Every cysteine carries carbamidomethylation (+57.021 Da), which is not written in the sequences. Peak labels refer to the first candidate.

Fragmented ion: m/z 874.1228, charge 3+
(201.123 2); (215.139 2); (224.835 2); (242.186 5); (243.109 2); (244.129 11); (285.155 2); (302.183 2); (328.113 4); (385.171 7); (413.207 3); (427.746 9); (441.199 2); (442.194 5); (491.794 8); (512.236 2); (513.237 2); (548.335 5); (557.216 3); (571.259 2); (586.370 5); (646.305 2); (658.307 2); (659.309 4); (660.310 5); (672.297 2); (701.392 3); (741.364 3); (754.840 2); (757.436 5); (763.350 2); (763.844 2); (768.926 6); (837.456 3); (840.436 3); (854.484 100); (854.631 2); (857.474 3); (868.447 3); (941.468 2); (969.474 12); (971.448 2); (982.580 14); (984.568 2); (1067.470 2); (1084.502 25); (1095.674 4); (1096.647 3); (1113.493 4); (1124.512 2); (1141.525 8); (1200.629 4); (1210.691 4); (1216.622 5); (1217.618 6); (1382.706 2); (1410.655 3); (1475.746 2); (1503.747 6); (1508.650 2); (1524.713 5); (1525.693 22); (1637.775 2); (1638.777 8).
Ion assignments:
242.186 → int(IK)
243.109 → int(NQ)
285.155 → b3
385.171 → int(PTAD)
427.746 → y8 2+
491.794 → y9 2+
548.335 → y10 2+
571.259 → b11 2+
586.370 → y5
741.364 → b7
754.840 → b15-NH3 2+
757.436 → y7
763.350 → b15 2+
768.926 → y15 2+
837.456 → y8-NH3
840.436 → b8
854.484 → y8
868.447 → prec-NH3 3+
969.474 → b9
982.580 → y9
1067.470 → b10-NH3
1084.502 → b10
1095.674 → y10
1124.512 → b11-NH3
1141.525 → b11
1210.691 → y11
1216.622 → y23-H2O 2+
1410.655 → b14
1508.650 → b15-NH3
1525.693 → b15
1638.777 → b16
Sequences that fit: {"GLNQGDRVEN[+0.9840]GPTADIKPGNNLALR": "99%"}
Modified residues: deamidation on N10
Molecular formula: C109H182N36O39
Mass error: +3.8 ppm
Backbone bonds with an ion: 12 of 24
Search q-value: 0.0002

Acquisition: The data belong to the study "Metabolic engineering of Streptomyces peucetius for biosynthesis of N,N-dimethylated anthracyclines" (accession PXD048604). The biological material was derived from Streptomyces peucetius subsp. caesius. Protease: trypsin. For these measurements the instrument was Q Exactive HF and fragmentation was done by HCD.